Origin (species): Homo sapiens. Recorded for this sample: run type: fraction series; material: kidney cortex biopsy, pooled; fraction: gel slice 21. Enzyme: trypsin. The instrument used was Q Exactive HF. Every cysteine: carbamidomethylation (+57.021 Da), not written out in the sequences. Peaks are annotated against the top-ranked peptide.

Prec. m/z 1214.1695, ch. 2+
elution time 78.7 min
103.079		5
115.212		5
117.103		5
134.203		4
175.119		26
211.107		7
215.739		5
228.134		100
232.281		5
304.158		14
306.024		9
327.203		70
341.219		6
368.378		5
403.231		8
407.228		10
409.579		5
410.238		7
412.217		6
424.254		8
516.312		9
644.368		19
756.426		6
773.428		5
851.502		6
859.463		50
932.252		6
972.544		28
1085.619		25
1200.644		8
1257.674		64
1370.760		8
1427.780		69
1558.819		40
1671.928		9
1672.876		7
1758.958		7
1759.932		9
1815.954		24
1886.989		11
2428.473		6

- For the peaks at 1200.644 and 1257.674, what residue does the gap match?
  Between the peaks lies a gap of 57.030, matching glycine (G), for which the residue mass is 57.021.

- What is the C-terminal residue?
  R (arginine).

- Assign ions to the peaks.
  * 175.119 = y1 +R
* 304.158 = y2 +E
* 403.231 = y3 +V
* 516.312 = y4 +L
* 644.368 = y5 +Q
* 859.463 = y7 +SQ
* 972.544 = y8 +I
* 1085.619 = y9 +I
* 1200.644 = y10 +D
* 1257.674 = y11 +G
* 1370.760 = y12 +L
* 1427.780 = y13 +G
* 1558.819 = y14 +M
* 1671.928 = y15 +L
* 1758.958 = y16 +S
* 1815.954 = y17 +G
* 1886.989 = y18 +A
* 228.134 = b2 +VQ
* 327.203 = b3 +V
* 756.426 = b8
* 211.107 = b2-NH3
* 851.502 = b9-H2O
* 341.219 = internal QVL

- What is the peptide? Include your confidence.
  1. VQVLTAGSLMGLGDIISQQLVER | 99%

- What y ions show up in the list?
  y1, y2, y3, y4, y5, y7, y8, y9, y10, y11, y12, y13, y14, y15, y16, y17 and y18.

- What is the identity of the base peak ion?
  The identity of the m/z 228.134 peak is b2: the first 2 residues (VQ), charge 1+.

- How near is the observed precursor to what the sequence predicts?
  The error is +1.7 ppm, given a calculated m/z of 1214.1674.